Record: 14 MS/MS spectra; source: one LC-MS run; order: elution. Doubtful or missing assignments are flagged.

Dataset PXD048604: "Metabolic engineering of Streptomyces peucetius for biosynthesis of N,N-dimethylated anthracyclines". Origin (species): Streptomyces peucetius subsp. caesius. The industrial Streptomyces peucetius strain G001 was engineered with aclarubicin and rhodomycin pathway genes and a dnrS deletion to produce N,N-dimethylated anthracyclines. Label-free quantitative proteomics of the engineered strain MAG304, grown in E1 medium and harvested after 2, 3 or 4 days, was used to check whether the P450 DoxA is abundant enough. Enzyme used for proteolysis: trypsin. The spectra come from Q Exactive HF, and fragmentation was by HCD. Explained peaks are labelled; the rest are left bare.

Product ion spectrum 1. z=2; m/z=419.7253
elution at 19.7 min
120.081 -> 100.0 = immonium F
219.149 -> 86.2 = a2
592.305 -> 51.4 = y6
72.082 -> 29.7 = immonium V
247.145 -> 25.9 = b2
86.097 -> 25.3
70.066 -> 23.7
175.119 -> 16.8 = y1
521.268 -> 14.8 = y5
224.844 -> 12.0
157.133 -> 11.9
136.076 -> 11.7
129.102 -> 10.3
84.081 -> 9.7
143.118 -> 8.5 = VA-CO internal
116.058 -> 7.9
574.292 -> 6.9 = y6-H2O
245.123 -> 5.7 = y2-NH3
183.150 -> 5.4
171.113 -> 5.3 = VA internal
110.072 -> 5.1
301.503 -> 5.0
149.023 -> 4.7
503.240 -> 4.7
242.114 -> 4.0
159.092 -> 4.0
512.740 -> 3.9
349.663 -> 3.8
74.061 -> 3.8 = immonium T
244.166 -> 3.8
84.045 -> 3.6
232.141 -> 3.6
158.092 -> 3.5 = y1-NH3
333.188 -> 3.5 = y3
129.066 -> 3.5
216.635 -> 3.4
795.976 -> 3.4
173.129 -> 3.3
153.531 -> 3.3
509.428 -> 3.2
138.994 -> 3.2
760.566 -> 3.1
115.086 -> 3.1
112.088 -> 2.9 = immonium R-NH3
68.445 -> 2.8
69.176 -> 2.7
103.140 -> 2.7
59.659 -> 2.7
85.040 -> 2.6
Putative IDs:
1. FVATSASR | 95%
Modified residues: none | Theoretical neutral mass: 837.4345 Da

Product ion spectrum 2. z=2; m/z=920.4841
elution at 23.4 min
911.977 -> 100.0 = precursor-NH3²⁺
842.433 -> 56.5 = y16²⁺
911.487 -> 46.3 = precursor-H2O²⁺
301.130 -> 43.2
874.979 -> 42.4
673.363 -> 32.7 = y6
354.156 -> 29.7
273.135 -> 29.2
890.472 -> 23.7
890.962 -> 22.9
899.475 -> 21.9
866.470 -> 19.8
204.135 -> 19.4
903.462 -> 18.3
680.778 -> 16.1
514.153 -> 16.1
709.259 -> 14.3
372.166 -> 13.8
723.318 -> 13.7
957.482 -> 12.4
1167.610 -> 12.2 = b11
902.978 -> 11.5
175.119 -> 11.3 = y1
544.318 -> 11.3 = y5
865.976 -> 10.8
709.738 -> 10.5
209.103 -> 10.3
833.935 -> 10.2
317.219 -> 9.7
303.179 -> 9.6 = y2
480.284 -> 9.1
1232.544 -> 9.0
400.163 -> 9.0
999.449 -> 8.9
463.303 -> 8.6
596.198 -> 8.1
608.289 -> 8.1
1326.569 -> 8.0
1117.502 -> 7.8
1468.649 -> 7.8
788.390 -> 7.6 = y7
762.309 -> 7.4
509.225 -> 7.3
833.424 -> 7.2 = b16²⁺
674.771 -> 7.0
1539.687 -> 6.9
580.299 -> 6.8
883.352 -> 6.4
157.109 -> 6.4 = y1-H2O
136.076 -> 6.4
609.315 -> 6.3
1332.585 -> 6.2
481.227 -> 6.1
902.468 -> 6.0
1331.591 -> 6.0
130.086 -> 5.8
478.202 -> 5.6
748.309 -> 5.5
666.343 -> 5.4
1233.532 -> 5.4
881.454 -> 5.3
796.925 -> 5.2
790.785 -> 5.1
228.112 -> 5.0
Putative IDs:
1. RPAAAVVAC[Carbamidomethyl]RDEAVAQR | 90%
Modified residues: carbamidomethylation on C9 | Theoretical neutral mass: 1838.9533 Da

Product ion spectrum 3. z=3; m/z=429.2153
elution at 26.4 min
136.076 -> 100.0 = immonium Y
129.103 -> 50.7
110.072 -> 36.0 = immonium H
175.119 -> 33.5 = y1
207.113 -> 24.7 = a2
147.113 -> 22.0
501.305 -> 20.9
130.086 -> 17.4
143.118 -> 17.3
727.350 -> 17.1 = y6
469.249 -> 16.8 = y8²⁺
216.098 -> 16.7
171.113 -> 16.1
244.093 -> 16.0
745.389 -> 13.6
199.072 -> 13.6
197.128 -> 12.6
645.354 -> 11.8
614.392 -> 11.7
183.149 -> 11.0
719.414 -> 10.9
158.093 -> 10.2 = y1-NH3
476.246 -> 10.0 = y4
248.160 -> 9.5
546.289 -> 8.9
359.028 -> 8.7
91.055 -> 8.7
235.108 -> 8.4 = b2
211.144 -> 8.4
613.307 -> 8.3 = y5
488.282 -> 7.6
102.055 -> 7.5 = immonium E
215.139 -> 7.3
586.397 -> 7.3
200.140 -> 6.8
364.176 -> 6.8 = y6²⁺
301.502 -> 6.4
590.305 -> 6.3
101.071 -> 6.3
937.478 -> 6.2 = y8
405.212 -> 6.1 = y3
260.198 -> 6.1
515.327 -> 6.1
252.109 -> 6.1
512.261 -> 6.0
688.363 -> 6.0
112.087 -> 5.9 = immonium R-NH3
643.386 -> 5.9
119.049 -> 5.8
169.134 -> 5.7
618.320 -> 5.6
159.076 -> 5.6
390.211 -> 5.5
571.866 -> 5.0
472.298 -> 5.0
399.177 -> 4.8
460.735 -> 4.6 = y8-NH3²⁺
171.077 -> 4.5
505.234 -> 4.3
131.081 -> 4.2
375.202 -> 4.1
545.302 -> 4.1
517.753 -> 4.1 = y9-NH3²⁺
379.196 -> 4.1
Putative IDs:
1. YANPLNHATER | 99%
Modified residues: none | Theoretical neutral mass: 1284.6211 Da

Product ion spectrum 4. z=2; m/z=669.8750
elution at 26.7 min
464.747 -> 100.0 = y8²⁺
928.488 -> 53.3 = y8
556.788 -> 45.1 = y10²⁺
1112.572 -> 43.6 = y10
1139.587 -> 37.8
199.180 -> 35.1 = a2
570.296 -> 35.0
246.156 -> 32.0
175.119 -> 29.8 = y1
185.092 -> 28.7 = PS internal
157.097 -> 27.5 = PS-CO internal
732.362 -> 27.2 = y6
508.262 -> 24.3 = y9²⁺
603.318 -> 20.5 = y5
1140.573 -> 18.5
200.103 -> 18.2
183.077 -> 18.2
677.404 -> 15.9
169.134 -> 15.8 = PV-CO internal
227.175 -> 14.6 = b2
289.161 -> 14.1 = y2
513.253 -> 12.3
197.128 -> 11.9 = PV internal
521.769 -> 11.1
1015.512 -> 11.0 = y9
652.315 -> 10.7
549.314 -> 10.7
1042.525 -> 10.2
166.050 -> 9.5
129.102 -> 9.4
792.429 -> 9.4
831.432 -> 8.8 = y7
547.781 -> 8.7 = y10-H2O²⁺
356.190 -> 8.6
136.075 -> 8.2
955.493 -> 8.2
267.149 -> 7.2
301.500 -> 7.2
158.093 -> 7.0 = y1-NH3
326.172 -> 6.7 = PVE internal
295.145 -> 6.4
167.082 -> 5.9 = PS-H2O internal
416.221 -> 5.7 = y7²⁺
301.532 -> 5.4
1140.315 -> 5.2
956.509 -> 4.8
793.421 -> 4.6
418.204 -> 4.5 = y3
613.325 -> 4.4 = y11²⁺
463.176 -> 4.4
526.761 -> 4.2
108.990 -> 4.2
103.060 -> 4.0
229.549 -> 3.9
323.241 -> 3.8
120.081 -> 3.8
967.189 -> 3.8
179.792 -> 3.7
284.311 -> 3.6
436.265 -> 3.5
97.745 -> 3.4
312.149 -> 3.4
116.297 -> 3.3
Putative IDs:
1. ILPSPVEGKENR | 99%
Modified residues: none | Theoretical neutral mass: 1337.7303 Da
Probably co-isolated: AQPSYDKQFVR, charge 2, m/z 669.85; its peaks: b2 200.103, y4 549.314, y5 677.404, y7 955.493, y8 1042.525, y9 1139.587

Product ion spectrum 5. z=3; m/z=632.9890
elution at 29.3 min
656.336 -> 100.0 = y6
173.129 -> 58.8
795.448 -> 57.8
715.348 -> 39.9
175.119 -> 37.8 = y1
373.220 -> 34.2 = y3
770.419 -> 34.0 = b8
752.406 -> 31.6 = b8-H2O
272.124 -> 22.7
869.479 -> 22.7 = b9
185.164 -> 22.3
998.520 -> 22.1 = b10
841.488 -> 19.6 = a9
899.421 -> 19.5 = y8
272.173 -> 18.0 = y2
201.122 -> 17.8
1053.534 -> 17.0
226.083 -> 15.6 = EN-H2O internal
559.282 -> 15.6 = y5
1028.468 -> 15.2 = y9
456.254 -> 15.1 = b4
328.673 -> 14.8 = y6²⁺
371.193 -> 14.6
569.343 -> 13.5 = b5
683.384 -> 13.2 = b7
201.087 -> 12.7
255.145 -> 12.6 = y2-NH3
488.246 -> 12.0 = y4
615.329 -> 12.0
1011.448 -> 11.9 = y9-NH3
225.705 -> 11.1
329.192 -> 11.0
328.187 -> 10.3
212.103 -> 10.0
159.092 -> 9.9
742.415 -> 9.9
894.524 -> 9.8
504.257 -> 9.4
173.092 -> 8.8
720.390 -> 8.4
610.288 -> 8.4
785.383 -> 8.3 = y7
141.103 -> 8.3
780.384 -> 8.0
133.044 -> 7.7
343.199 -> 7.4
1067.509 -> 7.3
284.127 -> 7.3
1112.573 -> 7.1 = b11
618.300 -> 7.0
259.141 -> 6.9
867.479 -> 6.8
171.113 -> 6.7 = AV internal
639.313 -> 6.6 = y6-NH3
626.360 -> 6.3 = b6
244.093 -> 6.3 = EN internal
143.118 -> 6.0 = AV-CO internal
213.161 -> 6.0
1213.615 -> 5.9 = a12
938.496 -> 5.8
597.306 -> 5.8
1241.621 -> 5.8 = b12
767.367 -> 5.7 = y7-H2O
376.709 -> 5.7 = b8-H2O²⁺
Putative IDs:
1. RAVELGGSVENEPADTPR | 99%
Modified residues: none | Theoretical neutral mass: 1895.9337 Da

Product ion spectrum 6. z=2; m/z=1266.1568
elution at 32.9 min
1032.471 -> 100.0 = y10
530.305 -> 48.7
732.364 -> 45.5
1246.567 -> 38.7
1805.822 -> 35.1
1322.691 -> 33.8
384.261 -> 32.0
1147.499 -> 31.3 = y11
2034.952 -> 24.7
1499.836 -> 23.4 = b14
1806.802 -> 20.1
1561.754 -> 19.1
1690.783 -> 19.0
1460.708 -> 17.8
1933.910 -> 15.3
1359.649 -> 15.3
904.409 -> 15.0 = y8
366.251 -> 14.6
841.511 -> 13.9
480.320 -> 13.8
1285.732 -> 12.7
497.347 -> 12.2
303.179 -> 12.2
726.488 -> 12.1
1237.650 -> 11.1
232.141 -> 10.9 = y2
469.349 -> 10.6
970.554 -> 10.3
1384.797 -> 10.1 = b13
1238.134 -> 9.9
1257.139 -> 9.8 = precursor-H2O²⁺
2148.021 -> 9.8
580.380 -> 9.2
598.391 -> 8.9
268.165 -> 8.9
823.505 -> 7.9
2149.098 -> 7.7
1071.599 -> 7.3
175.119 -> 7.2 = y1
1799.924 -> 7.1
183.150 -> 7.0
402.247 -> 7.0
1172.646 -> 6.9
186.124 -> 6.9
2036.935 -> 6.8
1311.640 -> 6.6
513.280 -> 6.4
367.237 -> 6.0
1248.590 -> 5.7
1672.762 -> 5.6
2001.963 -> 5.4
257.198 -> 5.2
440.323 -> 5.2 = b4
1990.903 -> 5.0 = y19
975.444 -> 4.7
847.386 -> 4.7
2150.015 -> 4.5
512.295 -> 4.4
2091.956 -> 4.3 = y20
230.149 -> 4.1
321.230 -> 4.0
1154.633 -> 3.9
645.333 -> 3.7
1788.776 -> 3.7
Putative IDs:
1. KVVITKDETTIVGDAGDSDQVQGR | 60%
2. KVVITKDETTIVDGAGDSDQVQGR | 15%

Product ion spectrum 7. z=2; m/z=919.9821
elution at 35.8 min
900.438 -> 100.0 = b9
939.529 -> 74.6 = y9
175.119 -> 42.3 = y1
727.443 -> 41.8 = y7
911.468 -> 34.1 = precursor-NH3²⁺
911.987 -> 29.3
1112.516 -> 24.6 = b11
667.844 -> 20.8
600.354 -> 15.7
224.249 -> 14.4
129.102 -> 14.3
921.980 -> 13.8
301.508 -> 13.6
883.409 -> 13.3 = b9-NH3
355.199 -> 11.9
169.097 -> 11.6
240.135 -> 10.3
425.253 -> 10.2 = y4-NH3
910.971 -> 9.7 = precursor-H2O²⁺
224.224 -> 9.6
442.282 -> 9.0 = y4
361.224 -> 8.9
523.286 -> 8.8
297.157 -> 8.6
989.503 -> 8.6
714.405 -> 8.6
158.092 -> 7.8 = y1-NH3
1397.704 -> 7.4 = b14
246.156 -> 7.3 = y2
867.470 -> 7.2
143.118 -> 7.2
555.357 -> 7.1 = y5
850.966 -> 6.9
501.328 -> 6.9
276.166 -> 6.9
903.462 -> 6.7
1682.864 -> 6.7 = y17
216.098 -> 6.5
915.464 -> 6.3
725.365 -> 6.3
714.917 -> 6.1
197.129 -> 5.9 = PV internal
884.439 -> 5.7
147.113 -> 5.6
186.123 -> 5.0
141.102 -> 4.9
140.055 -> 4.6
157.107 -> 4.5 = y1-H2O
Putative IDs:
1. RMIAAQGGDPDATLPVAR | 90%
Modified residues: none | Theoretical neutral mass: 1837.9469 Da

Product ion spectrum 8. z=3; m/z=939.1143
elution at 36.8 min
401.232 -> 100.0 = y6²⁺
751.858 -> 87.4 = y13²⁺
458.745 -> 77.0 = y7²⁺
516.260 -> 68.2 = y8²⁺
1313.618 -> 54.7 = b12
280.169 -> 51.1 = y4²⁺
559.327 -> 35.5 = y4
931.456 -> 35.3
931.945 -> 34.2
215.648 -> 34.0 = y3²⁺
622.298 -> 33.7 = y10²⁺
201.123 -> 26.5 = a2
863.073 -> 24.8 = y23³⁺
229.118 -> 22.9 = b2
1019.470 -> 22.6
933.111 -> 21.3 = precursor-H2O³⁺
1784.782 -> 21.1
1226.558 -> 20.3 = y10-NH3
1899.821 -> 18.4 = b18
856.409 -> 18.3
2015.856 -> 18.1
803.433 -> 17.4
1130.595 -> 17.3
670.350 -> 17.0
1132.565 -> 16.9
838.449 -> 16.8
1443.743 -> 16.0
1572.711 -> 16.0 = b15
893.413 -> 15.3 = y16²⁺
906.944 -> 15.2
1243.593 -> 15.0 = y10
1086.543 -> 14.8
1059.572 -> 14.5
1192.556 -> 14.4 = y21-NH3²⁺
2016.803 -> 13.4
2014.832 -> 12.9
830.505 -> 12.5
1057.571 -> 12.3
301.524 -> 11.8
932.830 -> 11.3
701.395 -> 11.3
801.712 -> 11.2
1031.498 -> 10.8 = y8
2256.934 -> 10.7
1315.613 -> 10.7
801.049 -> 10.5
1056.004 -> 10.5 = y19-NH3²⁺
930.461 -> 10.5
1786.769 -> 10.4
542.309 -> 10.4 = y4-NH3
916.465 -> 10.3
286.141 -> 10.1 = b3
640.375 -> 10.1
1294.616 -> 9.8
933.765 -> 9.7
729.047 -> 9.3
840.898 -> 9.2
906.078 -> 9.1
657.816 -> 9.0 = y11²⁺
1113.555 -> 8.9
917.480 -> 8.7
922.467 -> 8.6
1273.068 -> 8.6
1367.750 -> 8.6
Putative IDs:
1. VEGEC[Carbamidomethyl]LSVRPADSTAPDDDLEERVR | 90%
Modified residues: carbamidomethylation on C5 | Theoretical neutral mass: 2814.3090 Da

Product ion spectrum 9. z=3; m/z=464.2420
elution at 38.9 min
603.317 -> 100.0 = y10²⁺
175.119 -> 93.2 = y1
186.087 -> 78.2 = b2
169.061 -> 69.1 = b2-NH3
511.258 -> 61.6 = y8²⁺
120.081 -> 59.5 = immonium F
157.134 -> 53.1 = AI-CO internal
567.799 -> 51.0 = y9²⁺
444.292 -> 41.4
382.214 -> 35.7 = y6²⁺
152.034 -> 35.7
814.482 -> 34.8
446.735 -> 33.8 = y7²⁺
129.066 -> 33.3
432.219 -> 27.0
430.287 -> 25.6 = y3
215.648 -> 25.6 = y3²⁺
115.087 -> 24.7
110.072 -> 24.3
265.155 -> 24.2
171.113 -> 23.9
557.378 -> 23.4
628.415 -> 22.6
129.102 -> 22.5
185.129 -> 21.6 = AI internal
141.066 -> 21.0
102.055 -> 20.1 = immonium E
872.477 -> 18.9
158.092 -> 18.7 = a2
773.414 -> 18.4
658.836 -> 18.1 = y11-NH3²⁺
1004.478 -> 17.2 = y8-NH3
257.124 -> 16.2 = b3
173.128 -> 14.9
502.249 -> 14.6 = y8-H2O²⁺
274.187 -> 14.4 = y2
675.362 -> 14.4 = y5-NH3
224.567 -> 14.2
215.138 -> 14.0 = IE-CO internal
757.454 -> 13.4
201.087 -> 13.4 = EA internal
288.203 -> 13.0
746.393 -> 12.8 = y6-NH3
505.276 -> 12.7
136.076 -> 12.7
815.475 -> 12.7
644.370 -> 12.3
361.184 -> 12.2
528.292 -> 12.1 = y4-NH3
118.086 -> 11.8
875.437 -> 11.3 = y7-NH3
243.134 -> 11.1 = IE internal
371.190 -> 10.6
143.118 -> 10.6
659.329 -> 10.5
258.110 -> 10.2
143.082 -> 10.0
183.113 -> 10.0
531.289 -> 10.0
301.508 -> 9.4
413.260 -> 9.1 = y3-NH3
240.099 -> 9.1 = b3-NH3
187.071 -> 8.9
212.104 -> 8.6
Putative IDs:
1. GQAIEEAFDRVR | 99%
Modified residues: none | Theoretical neutral mass: 1389.7001 Da

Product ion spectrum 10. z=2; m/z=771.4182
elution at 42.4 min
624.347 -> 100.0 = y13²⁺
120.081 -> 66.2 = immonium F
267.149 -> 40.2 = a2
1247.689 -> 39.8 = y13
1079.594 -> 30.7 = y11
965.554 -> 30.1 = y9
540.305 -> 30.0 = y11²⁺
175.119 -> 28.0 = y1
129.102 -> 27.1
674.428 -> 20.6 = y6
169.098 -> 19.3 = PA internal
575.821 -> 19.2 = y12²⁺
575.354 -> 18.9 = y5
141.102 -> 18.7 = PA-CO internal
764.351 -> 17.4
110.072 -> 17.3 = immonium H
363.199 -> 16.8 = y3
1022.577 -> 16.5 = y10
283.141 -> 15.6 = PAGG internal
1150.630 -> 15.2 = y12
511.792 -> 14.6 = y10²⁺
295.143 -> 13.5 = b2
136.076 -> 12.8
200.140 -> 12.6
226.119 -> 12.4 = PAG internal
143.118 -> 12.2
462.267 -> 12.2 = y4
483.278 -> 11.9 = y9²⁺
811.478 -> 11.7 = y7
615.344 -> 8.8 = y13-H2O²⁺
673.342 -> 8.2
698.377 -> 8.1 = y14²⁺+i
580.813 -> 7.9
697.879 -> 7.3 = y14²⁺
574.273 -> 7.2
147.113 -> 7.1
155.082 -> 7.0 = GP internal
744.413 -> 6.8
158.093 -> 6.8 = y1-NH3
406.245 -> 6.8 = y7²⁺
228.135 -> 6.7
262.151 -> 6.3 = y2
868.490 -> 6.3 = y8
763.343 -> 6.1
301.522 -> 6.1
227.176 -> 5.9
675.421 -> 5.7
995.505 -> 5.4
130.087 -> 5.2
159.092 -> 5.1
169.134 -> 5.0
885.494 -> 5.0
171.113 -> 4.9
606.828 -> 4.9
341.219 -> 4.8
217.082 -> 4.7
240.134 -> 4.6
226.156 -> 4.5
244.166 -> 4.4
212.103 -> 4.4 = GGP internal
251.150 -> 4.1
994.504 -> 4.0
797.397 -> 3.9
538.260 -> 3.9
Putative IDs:
1. FFPAGGPGHVLVTSR | 99%
Modified residues: none | Theoretical neutral mass: 1540.8150 Da

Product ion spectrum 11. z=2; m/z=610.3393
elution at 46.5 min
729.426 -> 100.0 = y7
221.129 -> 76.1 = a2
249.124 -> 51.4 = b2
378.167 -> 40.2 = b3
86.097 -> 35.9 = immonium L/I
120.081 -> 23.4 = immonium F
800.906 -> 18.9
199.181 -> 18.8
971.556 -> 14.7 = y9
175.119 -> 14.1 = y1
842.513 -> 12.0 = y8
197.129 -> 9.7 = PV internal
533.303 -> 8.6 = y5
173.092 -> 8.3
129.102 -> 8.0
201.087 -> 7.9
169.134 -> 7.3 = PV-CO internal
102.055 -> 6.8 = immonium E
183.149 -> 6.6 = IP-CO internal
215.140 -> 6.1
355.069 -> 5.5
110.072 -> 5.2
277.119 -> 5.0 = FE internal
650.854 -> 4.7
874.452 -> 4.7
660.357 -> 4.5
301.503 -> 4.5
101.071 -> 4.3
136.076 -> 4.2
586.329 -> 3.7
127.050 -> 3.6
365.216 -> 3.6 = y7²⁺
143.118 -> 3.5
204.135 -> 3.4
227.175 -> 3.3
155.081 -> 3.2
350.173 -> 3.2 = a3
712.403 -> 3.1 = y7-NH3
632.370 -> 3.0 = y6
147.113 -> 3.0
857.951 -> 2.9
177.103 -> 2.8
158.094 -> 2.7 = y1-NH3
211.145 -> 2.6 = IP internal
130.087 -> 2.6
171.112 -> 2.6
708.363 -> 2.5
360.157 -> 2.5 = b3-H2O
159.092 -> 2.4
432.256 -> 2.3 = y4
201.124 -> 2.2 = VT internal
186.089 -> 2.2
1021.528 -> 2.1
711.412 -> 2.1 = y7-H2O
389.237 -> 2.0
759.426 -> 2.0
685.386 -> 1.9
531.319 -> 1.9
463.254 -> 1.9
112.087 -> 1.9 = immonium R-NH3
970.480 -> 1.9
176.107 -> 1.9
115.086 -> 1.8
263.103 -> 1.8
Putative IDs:
1. TFEIPVTGTVR | 99%
Modified residues: none | Theoretical neutral mass: 1218.6608 Da

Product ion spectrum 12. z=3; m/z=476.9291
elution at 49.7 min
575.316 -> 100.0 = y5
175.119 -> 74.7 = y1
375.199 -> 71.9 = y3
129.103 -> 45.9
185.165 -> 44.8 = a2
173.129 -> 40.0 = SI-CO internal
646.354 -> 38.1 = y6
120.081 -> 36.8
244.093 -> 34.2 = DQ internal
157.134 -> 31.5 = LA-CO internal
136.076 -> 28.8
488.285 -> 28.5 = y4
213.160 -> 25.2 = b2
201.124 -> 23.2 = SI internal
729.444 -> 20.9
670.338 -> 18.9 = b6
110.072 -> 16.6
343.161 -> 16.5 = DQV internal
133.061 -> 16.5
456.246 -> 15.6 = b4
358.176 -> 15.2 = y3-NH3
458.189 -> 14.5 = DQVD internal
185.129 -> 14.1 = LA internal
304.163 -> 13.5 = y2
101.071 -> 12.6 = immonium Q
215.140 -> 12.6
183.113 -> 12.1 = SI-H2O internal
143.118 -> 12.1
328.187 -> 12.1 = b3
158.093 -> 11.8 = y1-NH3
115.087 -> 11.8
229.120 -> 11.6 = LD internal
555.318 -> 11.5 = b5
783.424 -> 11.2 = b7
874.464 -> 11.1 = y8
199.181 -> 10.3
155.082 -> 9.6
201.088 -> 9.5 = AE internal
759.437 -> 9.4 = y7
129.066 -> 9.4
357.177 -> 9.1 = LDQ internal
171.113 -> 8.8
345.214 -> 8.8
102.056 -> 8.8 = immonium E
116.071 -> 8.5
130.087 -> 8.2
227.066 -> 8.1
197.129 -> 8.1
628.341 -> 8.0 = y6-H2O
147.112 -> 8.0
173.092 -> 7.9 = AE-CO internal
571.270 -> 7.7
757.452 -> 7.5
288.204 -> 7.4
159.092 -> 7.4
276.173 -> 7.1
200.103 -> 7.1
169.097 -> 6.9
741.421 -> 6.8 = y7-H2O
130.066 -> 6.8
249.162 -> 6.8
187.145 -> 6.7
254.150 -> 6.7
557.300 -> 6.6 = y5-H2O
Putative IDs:
1. VLDQVDLASIAER | 99%
Modified residues: none | Theoretical neutral mass: 1427.7620 Da

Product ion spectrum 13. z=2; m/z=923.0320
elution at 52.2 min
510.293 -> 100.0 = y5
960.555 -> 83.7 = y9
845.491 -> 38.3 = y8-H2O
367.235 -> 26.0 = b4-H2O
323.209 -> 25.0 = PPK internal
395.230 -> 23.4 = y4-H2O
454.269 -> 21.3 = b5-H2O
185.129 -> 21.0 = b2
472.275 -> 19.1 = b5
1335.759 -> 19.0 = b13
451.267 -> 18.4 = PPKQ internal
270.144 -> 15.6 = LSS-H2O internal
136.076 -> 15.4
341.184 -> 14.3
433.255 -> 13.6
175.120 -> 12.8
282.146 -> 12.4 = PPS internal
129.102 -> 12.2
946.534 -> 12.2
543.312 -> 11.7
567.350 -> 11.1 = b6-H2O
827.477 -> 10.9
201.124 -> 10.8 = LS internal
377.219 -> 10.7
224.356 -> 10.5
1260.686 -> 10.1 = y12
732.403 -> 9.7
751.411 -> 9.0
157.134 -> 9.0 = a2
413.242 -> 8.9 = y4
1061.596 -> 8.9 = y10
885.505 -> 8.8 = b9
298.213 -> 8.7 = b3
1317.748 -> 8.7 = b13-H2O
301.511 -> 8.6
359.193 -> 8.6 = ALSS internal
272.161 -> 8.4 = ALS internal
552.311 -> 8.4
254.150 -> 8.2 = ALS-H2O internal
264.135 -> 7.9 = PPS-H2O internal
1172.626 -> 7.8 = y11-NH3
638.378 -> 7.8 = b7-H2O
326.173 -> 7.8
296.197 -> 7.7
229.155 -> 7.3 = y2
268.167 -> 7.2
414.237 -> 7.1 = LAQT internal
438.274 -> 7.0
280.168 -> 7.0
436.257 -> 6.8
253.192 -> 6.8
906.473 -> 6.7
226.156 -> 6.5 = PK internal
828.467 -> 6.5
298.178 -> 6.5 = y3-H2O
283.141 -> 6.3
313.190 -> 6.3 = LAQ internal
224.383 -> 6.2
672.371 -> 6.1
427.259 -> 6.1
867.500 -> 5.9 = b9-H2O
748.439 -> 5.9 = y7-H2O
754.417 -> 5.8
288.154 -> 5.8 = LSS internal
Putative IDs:
1. LALSSLAQTPPKQPPSLP | 99%
Modified residues: none | Theoretical neutral mass: 1844.0407 Da

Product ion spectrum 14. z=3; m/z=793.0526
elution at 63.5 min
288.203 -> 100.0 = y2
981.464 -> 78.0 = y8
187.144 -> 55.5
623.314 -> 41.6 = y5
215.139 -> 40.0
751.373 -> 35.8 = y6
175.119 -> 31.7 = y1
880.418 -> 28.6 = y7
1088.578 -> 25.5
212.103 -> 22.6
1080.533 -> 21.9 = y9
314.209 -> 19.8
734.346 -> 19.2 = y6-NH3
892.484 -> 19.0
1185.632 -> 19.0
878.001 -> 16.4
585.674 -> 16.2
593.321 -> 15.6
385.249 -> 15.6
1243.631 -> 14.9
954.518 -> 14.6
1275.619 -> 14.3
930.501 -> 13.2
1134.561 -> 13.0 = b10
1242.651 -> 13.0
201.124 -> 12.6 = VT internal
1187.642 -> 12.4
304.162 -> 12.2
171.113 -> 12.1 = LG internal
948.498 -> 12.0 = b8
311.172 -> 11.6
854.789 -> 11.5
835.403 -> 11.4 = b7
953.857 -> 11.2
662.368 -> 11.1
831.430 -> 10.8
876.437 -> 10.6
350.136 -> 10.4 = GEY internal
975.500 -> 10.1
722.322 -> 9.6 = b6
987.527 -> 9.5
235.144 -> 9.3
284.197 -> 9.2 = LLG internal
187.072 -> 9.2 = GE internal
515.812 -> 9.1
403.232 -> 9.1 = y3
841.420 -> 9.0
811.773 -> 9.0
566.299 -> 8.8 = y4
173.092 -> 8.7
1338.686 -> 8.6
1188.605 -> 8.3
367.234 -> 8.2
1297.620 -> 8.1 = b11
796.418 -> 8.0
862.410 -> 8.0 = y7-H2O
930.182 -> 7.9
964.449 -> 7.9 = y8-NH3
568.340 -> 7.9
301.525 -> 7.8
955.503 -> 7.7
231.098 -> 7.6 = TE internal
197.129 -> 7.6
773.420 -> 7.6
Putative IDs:
1. MKEAFDLLGEYVTEQGYDLR | 99%
Modified residues: none | Theoretical neutral mass: 2376.1308 Da